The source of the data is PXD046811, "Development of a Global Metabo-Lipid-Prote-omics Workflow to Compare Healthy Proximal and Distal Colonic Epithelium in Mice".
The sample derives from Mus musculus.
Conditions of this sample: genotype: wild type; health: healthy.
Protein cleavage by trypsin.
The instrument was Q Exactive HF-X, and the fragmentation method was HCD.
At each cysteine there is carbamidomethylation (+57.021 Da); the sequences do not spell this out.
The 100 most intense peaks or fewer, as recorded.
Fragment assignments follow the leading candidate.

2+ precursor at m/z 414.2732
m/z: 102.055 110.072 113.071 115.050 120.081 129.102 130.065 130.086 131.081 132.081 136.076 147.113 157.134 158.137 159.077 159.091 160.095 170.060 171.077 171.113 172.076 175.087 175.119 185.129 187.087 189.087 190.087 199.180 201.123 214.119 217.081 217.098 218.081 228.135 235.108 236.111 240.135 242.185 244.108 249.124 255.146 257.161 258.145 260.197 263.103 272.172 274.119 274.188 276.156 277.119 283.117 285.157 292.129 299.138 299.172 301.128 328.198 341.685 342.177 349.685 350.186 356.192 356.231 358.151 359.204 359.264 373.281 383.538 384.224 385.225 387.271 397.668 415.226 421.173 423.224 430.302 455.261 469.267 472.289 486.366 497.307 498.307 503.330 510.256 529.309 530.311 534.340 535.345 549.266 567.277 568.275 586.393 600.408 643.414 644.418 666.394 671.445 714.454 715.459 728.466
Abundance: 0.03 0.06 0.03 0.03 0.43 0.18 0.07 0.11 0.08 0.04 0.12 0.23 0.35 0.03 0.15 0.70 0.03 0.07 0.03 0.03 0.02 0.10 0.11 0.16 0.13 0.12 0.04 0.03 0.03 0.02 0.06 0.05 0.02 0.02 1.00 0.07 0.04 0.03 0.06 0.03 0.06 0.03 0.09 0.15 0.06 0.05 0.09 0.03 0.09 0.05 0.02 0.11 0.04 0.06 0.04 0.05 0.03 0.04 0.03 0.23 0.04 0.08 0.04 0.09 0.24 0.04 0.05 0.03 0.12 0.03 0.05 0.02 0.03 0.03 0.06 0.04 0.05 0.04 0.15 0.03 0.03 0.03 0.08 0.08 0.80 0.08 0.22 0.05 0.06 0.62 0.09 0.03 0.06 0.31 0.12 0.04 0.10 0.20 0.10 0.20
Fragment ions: [(147.113, "y1"), (260.197, "y2"), (373.281, "y3"), (430.302, "y4"), (714.454, "y7"), (185.129, "b2"), (129.102, "y1-H2O"), (130.086, "y1-NH3"), (242.185, "y2-H2O"), (157.134, "a2"), (158.137, "a2+i"), (715.459, "y7+i")]
Call: LAGRGLIK (90%)
Modifications: none
Chemical formula: C37H70N12O9
Mass error: -8.5 ppm
Cleavages seen: 6 of 7
Protein: Mediator of RNA polymerase II transcription subunit 23 (Med23, Q80YQ2)
Organism: Mus musculus
Looks chimeric with: GGWGISPR/2 at m/z 415.22, with b2 115.050, y1 175.119, y2 272.172, b3 301.128, b4 358.151, y3 359.204, y4 472.289, y5 529.309